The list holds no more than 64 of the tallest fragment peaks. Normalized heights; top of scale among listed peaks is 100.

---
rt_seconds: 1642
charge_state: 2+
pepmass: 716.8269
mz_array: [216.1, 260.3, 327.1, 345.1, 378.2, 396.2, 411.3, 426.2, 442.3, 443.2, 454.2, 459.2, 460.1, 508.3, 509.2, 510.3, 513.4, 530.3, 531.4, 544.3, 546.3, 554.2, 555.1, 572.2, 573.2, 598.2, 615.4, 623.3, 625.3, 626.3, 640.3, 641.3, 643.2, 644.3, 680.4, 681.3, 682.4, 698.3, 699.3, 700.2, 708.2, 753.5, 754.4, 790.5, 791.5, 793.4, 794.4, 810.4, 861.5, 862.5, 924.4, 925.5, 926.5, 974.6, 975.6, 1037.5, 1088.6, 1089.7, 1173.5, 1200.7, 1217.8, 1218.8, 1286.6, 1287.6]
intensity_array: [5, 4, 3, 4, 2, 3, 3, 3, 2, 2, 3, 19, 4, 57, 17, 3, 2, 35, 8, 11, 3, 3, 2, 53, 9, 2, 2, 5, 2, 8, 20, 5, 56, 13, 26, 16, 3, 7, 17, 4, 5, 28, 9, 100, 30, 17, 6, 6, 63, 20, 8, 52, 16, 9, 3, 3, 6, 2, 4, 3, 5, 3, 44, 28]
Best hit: HEELMLGDPC[+47.9847]LK
Confidence: 0.90
Mods: trioxidation on C10 | Elemental formula: C59H97N15O22S2 | Calculated monoisotopic mass: 1431.6374 Da | Mass error: +1.3 ppm | Explained intensity: 38% | Source protein: Bifunctional glutamate/proline--tRNA ligase (EPRS1, P07814) | Protein positions: 651-662 | Measured neutral mass: 1431.639 Da | Order not fixed by the main ion series: H1-E3
Marked peaks: y2 260.3; b3-H2O 378.2; b3 396.2; y3 411.3; y4 508.3; y5 623.3; b5 640.3; b5 iso1 641.3; y6 680.4; b6 753.5; b6 iso1 754.4; y7 793.4; y7 iso1 794.4; b7 810.4; y8 924.4; b8 925.5; b8 iso1 926.5; y9 1037.5; b10 1173.5; b11 1286.6; b11 iso1 1287.6

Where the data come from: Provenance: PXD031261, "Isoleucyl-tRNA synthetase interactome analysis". The specimen is from Homo sapiens. Conditions of this sample: strain: HEK293T; material: cells; extract: anti-Flag affinity purification eluate, in-gel tryptic digest. Proteolysis: trypsin. MS/MS on Orbitrap Fusion Lumos, fragmentation by CID. MS2 resolution: low (0.5 m/z tolerance).